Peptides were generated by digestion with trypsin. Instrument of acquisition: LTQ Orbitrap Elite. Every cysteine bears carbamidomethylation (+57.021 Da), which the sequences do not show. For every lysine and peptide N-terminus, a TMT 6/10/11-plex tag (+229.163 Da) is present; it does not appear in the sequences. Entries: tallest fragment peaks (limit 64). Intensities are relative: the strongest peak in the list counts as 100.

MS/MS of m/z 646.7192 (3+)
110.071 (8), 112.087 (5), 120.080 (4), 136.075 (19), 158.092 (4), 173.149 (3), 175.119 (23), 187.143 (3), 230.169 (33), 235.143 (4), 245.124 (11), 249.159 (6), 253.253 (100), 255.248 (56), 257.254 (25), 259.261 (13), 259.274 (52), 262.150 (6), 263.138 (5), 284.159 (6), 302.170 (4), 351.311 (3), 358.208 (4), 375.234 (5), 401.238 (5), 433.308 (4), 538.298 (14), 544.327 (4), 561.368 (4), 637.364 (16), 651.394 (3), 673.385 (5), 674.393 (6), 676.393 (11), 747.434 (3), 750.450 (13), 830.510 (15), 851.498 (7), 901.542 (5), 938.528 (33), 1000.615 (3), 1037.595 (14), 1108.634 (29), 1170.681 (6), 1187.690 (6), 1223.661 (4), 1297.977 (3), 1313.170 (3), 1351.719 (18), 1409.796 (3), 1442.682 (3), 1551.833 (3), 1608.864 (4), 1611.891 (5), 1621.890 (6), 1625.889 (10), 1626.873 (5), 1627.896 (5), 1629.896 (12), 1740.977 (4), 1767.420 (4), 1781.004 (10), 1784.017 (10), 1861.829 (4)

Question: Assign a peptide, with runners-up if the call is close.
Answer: KQDAVSTIVYISR (very high)

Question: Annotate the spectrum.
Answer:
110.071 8 ?
112.087 5 immonium R-NH3
120.080 4 ?
136.075 19 immonium Y
158.092 4 y1-NH3
173.149 3 ?
175.119 23 y1
187.143 3 ?
230.169 33 tag ion
235.143 4 ?
245.124 11 y2-NH3
249.159 6 ?
253.253 100 ?
255.248 56 ?
257.254 25 ?
259.261 13 ?
259.274 52 ?
262.150 6 y2
263.138 5 ?
284.159 6 int. STI-H2O
302.170 4 int. STI
351.311 3 ?
358.208 4 y3-NH3
375.234 5 y3
401.238 5 int. VSTI
433.308 4 ?
538.298 14 y4
544.327 4 b6++
561.368 4 ?
637.364 16 y5
651.394 3 b8++
673.385 5 ?
674.393 6 ?
676.393 11 ?
747.434 3 ?
750.450 13 y6
830.510 15 b3
851.498 7 y7
901.542 5 b4
938.528 33 y8
1000.615 3 b5
1037.595 14 y9
1108.634 29 y10
1170.681 6 b7-H2O
1187.690 6 ?
1223.661 4 y11
1297.977 3 ?
1313.170 3 ?
1351.719 18 y12
1409.796 3 ?
1442.682 3 ?
1551.833 3 ?
1608.864 4 ?
1611.891 5 ?
1621.890 6 ?
1625.889 10 ?
1626.873 5 ?
1627.896 5 ?
1629.896 12 ?
1740.977 4 ?
1767.420 4 ?
1781.004 10 ?
1784.017 10 ?
1861.829 4 ?